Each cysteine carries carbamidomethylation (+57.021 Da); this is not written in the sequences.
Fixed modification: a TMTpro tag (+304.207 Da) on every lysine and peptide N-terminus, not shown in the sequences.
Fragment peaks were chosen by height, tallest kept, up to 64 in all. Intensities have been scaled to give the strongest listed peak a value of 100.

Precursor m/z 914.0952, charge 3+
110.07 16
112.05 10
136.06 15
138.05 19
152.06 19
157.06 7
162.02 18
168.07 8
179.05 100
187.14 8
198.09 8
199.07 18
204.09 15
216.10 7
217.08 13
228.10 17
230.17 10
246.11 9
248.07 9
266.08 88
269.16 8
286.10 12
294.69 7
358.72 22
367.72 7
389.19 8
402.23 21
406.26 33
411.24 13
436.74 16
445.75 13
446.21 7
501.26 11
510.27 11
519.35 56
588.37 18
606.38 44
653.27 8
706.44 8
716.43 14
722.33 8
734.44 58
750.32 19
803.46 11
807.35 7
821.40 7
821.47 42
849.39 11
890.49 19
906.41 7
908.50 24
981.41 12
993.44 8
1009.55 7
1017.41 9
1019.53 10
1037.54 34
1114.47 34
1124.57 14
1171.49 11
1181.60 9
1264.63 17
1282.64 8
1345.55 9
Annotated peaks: y1 +C at 179.05 | y2 +S at 266.08 | y9 at 1017.41 | y10 +P at 1114.47 | y11 +G at 1171.49 | y13 +SS at 1345.55 | b1 +T at 406.26 | b2 +L at 519.35 | b3 +S at 606.38 | b4 +Q at 734.44 | b5 +S at 821.47 | b6 +S at 908.50 | b7 +E at 1037.54 | b8 +S at 1124.57 | b9 +G at 1181.60 | b10 +T at 1282.64 | y2-H2O at 248.07 | b3-H2O at 588.37 | b4-H2O at 716.43 | b5-H2O at 803.46 | b6-H2O at 890.49 | b7-H2O at 1019.53 | b10-H2O at 1264.63 | a4 at 706.44 | a7 at 1009.55 | internal SQ-H2O at 198.09 | internal SE-H2O at 199.07 | internal SQ at 216.10 | internal SE at 217.08 | internal SGT-H2O at 228.10 | internal SGT at 246.11 | internal PPGH at 389.19 | internal PGHTME at 653.27 | immonium H at 110.07
Interpretation: TLSQSSESGTLSSGPPGHTMEVSC
ID confidence: secure, 99%
Elemental formula: C105[13C]7H183N29[15N]2O44S2
Error: -0.5 ppm
Share of listed intensity explained: 69%
Bond coverage: 16 of 23
Source protein: Protein NDRG2 (NDRG2, Q9UN36)
Organism: Homo sapiens
Neutral mass: 2739.264 Da

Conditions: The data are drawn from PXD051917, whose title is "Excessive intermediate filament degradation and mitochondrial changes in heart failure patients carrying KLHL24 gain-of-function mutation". The sample comes from Homo sapiens. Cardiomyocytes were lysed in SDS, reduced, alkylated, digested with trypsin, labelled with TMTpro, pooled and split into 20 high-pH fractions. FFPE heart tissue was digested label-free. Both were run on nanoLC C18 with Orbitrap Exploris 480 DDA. Digestion protease: trypsin. Mass spectrometer: Orbitrap Exploris 480. Fragmentation method: HCD.